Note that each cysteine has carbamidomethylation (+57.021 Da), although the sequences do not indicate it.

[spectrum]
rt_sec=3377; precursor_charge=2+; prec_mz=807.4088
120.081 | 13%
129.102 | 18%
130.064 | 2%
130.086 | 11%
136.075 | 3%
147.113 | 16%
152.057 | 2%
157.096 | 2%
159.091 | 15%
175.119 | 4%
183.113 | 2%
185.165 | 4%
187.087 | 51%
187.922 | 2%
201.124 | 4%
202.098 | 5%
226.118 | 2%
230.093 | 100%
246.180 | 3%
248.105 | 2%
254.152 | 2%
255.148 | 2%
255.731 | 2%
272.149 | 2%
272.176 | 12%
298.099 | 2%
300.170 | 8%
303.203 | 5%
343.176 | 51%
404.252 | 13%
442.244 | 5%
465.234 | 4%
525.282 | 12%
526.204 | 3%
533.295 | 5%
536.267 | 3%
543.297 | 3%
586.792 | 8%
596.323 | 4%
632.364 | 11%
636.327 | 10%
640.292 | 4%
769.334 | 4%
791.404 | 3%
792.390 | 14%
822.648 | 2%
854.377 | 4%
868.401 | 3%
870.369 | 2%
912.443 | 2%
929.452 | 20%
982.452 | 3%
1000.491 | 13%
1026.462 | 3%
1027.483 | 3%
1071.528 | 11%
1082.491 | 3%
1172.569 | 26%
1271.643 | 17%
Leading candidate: [+43.0058]-WIVTAAHCVETGVK, very strong
Mods: carbamylation on the N-terminus
Molecular formula: C71H112N20O21S
Error: -0.1 ppm
Cleavages seen: 13 of 13
Taxon: Homo sapiens
Marked peaks:
ion	m/z
b1	230.09
b2	343.18
y11	1172.57
y8	929.45
y1-H2O	129.10
y12	1271.64
y1	147.11
imm W	159.09
y7	792.39
y9	1000.49
y4	404.25
b4-H2O	525.28
y6	632.36
y1-NH3	130.09
y10	1071.53
y12++	636.33
y11++	586.79
b3	442.24
a1	202.10
y5	533.30
y3	303.20
int VT	201.12
b5-H2O	596.32
y8++	465.23
b4	543.30
y10++	536.27
b8	982.45
y2	246.18
int HC	298.10
int GV	157.10
int VT-H2O	183.11

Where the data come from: Material from Homo sapiens was analysed. The digestion used trypsin. Ions fragmented via HCD.